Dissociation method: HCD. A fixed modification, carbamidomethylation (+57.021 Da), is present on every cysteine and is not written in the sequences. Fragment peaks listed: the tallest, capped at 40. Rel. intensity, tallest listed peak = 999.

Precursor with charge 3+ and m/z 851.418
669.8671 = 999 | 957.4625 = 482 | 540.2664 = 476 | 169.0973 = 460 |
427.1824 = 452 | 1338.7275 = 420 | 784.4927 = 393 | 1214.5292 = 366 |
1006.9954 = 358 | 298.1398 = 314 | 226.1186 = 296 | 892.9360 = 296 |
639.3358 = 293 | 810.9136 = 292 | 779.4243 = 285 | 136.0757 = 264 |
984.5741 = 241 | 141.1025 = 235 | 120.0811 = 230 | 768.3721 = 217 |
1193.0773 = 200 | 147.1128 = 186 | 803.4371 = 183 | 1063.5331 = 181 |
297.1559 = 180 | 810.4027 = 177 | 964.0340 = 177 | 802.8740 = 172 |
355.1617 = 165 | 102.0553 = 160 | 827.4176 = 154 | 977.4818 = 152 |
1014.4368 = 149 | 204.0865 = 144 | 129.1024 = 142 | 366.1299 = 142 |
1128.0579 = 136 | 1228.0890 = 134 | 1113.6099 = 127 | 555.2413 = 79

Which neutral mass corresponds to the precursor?
The expression (m/z − 1.00728) × 3 evaluates to 2551.232 Da.

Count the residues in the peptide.
23 residues long.

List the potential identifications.
PAEELVEMDAEPQEAEPAKELVK [99%]

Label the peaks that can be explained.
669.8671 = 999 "y12^2" | 957.4625 = 482 "y17^2" | 540.2664 = 476 "b5" | 169.0973 = 460 "b2" |
427.1824 = 452 "b4" | 1338.7275 = 420 "y12" | 784.4927 = 393 "y7" | 1214.5292 = 366 "b11" |
1006.9954 = 358 "y18^2" | 298.1398 = 314 "b3" | 226.1186 = 296 "int(PQ)" | 892.9360 = 296 "y16^2" |
639.3358 = 293 "b6" | 810.9136 = 292 "unknown" | 779.4243 = 285 "unknown" | 136.0757 = 264 "unknown" |
984.5741 = 241 "y9" | 141.1025 = 235 "a2" | 120.0811 = 230 "unknown" | 768.3721 = 217 "b7" |
1193.0773 = 200 "unknown" | 147.1128 = 186 "y1" | 803.4371 = 183 "unknown" | 1063.5331 = 181 "y19^2" |
297.1559 = 180 "unknown" | 810.4027 = 177 "unknown" | 964.0340 = 177 "unknown" | 802.8740 = 172 "unknown" |
355.1617 = 165 "int(EPQ)" | 102.0553 = 160 "imm E" | 827.4176 = 154 "y15^2" | 977.4818 = 152 "unknown" |
1014.4368 = 149 "b9" | 204.0865 = 144 "unknown" | 129.1024 = 142 "y1-18" | 366.1299 = 142 "unknown" |
1128.0579 = 136 "y20^2" | 1228.0890 = 134 "y22^2" | 1113.6099 = 127 "y10" | 555.2413 = 79 "int(PQEAE)"